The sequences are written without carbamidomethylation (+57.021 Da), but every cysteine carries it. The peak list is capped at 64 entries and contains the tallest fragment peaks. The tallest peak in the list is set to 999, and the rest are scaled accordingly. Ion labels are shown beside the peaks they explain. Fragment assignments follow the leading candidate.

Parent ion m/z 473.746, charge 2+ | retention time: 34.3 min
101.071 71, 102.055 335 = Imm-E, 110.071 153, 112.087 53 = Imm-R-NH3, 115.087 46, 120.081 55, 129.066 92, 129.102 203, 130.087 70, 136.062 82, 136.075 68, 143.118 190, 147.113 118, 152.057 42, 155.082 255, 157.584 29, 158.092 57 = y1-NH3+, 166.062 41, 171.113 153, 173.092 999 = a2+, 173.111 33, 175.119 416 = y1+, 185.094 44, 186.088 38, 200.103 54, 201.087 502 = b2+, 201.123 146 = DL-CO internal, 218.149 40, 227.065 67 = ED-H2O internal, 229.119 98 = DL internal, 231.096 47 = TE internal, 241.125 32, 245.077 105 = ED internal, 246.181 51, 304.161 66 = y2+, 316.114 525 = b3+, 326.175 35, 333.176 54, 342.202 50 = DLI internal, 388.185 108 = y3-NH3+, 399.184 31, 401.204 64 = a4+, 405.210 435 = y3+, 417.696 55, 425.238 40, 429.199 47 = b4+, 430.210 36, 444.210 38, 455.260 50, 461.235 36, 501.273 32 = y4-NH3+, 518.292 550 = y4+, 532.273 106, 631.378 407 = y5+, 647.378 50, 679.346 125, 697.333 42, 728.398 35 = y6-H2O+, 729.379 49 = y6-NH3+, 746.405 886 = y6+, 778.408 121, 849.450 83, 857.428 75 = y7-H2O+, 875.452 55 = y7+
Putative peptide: AEDLITER
Assignment confidence: confident
Close rivals: none in contention
Modifications: none; Calculated monoisotopic mass: 945.4767 Da; Matched intensity: 68%; Cleavages seen: 7 of 7; Protein match: Methionine--tRNA ligase (metG, Q1LJN4); Protein's organism: Cupriavidus metallidurans; Stretches of unproven order: none

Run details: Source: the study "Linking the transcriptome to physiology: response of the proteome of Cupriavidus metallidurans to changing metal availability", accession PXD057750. The specimen is from Cupriavidus metallidurans CH34. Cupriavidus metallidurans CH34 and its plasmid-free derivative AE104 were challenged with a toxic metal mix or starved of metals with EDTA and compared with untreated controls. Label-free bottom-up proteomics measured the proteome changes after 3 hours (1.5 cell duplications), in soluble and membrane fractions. The sample: medium: Tris-buffered mineral salt medium with sodium gluconate. The digestion used trypsin. Instrument and fragmentation method: Orbitrap Exploris 480, HCD.